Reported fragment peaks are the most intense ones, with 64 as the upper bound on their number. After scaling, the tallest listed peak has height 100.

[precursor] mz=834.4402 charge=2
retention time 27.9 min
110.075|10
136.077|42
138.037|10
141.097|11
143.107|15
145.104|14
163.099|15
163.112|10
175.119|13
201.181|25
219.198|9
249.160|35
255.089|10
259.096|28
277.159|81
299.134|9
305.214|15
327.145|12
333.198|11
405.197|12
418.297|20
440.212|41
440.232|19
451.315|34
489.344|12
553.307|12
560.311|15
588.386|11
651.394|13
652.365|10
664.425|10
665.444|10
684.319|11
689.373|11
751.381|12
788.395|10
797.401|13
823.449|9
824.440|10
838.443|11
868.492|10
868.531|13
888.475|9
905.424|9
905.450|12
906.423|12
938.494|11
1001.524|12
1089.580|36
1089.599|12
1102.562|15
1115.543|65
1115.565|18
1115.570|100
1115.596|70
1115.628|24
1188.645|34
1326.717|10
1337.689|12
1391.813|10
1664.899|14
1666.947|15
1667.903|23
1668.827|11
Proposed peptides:
1. IYYLPLSEEQVSAR - favoured
Precursor neutral mass: 1666.866 Da
What each peak is:
110.075|10 [unknown]
136.077|42 [immonium Y]
138.037|10 [unknown]
141.097|11 [unknown]
143.107|15 [unknown]
145.104|14 [unknown]
163.099|15 [unknown]
163.112|10 [unknown]
175.119|13 [y1+]
201.181|25 [unknown]
219.198|9 [unknown]
249.160|35 [a2+]
255.089|10 [unknown]
259.096|28 [unknown]
277.159|81 [b2+]
299.134|9 [unknown]
305.214|15 [unknown]
327.145|12 [unknown]
333.198|11 [unknown]
405.197|12 [unknown]
418.297|20 [unknown]
440.212|41 [b3+]
440.232|19 [unknown]
451.315|34 [unknown]
489.344|12 [unknown]
553.307|12 [b4+]
560.311|15 [y5+]
588.386|11 [unknown]
651.394|13 [unknown]
652.365|10 [unknown]
664.425|10 [unknown]
665.444|10 [unknown]
684.319|11 [int. PLSEEQ]
689.373|11 [unknown]
751.381|12 [unknown]
788.395|10 [unknown]
797.401|13 [unknown]
823.449|9 [unknown]
824.440|10 [unknown]
838.443|11 [unknown]
868.492|10 [unknown]
868.531|13 [unknown]
888.475|9 [unknown]
905.424|9 [y8+]
905.450|12 [unknown]
906.423|12 [unknown]
938.494|11 [unknown]
1001.524|12 [unknown]
1089.580|36 [unknown]
1089.599|12 [unknown]
1102.562|15 [unknown]
1115.543|65 [unknown]
1115.565|18 [unknown]
1115.570|100 [y10+]
1115.596|70 [unknown]
1115.628|24 [unknown]
1188.645|34 [unknown]
1326.717|10 [unknown]
1337.689|12 [unknown]
1391.813|10 [unknown]
1664.899|14 [unknown]
1666.947|15 [unknown]
1667.903|23 [unknown]
1668.827|11 [unknown]

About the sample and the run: organism=Arachis hypogaea. Experimental condition: run type: fraction series; material: shell; extract: high-pH reversed-phase peptide fraction; itraq channels: mixed treatment conditions. For digestion, trypsin was used. The mass spectrometer was TripleTOF 5600.